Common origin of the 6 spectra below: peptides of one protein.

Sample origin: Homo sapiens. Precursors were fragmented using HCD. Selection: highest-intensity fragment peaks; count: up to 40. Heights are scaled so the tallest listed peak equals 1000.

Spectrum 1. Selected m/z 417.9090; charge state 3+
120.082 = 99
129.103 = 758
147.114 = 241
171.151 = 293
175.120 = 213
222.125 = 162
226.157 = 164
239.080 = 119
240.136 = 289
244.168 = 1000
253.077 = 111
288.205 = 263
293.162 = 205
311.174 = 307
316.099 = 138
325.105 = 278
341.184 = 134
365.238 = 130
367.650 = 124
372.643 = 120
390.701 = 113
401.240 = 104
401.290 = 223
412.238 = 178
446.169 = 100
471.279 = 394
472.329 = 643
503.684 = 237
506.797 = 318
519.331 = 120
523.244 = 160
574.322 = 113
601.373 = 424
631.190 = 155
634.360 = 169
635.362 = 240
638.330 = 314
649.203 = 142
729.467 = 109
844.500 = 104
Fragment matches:
y1 +R 175.120
y2 +L 288.205
y3 +I 401.290
y4 +A 472.329
y5 +E 601.373
y6 +K 729.467
y6++ 365.238
y7 +D 844.500
y8++ +P 471.279
y9++ +A 506.797
b2 +[-17.0265]-QK 240.136
b3 +A 311.174
b7++ 390.701
b2-H2O 222.125
b3-H2O 293.162
p-NH3+++ 412.238
internal-PDK 341.184
Matches:
  [-17.0265]-QKAPDKEAILR | 99%

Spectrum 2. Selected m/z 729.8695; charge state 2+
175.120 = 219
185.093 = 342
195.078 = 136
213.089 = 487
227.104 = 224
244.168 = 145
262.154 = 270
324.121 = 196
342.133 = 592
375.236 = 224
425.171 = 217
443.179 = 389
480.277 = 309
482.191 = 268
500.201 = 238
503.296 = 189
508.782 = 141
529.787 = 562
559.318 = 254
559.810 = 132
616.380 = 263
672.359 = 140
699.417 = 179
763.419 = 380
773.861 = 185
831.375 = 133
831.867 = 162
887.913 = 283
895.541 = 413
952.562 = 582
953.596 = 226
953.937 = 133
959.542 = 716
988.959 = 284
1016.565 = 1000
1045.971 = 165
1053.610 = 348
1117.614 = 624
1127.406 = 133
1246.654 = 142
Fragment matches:
y1 +R 175.120
y2 +S 262.154
y3 +I 375.236
y4 +Q 503.296
y5 +L 616.380
y6 +M[+15.9949] 763.419
y8 +PV 959.542
y8++ 480.277
y9 +G 1016.565
y9++ 508.782
y10 +T 1117.614
y11 +E 1246.654
y12++ +P 672.359
b2 +DP 213.089
b3 +E 342.133
b4 +T 443.179
b5 +G 500.201
y6-CH4SO 699.417
y8-CH4SO 895.541
y9-CH4SO 952.562
y10-CH4SO 1053.610
b2-H2O 195.078
b3-H2O 324.121
b4-H2O 425.171
b5-H2O 482.191
a2 185.093
internal-PE 227.104
Matches:
  DPETGPVM[+15.9949]LQISR | 99%

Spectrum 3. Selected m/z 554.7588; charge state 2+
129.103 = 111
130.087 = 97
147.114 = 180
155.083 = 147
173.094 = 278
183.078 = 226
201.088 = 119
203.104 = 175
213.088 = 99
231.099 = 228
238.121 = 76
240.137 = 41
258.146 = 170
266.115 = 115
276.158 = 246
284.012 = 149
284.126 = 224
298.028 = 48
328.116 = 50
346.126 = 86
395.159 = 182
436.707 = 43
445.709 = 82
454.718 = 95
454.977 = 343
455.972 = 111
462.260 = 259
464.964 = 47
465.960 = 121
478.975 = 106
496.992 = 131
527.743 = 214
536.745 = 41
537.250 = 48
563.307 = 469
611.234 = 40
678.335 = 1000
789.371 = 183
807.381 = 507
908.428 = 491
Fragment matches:
y1 +K 147.114
y2 +E 276.158
y4 +SV 462.260
y5 +T 563.307
y6 +D 678.335
y7 +E 807.381
y8 +T 908.428
y8++ 454.718
b2 +EA 201.088
y1-H2O 129.103
y1-NH3 130.087
y2-H2O 258.146
y7-H2O 789.371
y8-H2O++ 445.709
b2-H2O 183.078
b3-H2O 284.126
a2 173.094
internal-TE-CO 203.104
internal-TE-H2O 213.088
internal-TE 231.099
internal-TED-H2O 328.116
internal-TED 346.126
Matches:
  EATEDTSVEK | 99%

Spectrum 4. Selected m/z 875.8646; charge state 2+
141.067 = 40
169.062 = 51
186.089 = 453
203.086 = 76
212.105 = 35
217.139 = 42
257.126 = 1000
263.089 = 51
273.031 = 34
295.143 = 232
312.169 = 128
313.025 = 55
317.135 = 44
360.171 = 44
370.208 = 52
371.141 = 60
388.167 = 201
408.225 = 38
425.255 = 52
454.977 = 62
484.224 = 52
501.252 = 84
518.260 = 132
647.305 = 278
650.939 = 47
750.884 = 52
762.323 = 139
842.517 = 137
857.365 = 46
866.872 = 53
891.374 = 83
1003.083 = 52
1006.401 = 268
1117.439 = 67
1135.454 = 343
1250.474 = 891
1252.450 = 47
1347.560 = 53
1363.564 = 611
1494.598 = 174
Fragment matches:
y2 +DE 263.089
y4 +RV 518.260
y5 +E 647.305
y6 +D 762.323
y7 +E 891.374
y8 +D 1006.401
y9 +E 1135.454
y10 +D 1250.474
y11 +L 1363.564
y12 +M 1494.598
b2 +AN 186.089
b3 +A 257.126
b4 +M 388.167
b5 +L 501.252
y9-H2O 1117.439
b2-NH3 169.062
b4-NH3 371.141
b5-NH3 484.224
a4 360.171
internal-AM 203.086
Matches:
  ANAMLDEDEDERVDE | 99%

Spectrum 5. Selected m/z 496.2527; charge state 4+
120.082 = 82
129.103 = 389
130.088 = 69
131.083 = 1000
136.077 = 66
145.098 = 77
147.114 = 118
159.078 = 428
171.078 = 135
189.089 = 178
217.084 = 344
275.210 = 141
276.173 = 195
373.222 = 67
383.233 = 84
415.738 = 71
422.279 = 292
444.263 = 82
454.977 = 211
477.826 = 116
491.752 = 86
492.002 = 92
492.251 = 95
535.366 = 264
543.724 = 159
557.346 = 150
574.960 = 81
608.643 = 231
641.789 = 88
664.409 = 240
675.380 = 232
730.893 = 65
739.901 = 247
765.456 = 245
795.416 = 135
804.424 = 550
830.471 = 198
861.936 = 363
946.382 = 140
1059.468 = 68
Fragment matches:
y1 +K 147.114
y2 +K 275.210
y3 +F 422.279
y4 +I 535.366
y5 +E 664.409
y6 +T 765.456
y6++ 383.233
y11++ 675.380
y12++ +E 739.901
y13++ +E 804.424
y14++ +D 861.936
y14+++ 574.960
y15+++ +T 608.643
b2 +SA 159.078
y1-H2O 129.103
y1-NH3 130.088
y12-H2O++ 730.893
y13-H2O++ 795.416
b10-H2O++ 543.724
a2 131.083
p-H2O++++ 491.752
internal-TD-CO 189.089
internal-TD 217.084
internal-FK 276.173
Imm-F 120.082
p-H2O++++ iso1 492.002
p-H2O++++ iso2 492.251
Matches:
  SATDEEARDELTEIFKK | 99%

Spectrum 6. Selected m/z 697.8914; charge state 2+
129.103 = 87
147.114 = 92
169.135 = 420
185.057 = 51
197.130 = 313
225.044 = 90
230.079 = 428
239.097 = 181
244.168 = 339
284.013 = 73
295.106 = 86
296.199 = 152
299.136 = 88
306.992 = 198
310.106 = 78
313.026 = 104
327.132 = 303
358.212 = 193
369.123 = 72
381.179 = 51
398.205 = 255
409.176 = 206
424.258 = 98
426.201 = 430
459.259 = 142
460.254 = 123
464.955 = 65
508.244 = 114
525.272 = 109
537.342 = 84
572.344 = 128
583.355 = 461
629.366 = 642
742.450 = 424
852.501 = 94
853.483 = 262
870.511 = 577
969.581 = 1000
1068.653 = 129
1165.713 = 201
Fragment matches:
y1 +K 147.114
y2 +P 244.168
y3 +N 358.212
y4 +T 459.259
y5 +L 572.344
y6 +G 629.366
y7 +L 742.450
y8 +Q 870.511
y9 +V 969.581
y10 +V 1068.653
y11 +P 1165.713
y11++ 583.355
b2 +DN 230.079
b3 +P 327.132
b4 +V 426.201
b5 +V 525.272
y1-H2O 129.103
y8-H2O 852.501
y8-NH3 853.483
b3-NH3 310.106
b4-NH3 409.176
b5-NH3 508.244
a3 299.136
a4 398.205
internal-PV-CO 169.135
internal-PV 197.130
internal-PVV 296.199
internal-PVVQ 424.258
internal-PVVQL 537.342
Matches:
  DNPVVQLGLTNPK | 99%

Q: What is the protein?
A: Ubiquitin-associated domain-containing protein 1 (UBAC1, Q9BSL1).

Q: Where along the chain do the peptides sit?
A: EATEDTSVEK (29-38), QKAPDKEAILR (116-126), ANAMLDEDEDERVDE (180-194), SATDEEARDELTEIFKK (264-280), DNPVVQLGLTNPK (352-364), DPETGPVMLQISR (385-397).

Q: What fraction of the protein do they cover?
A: Sequence coverage is 20% (79 of 405 residues).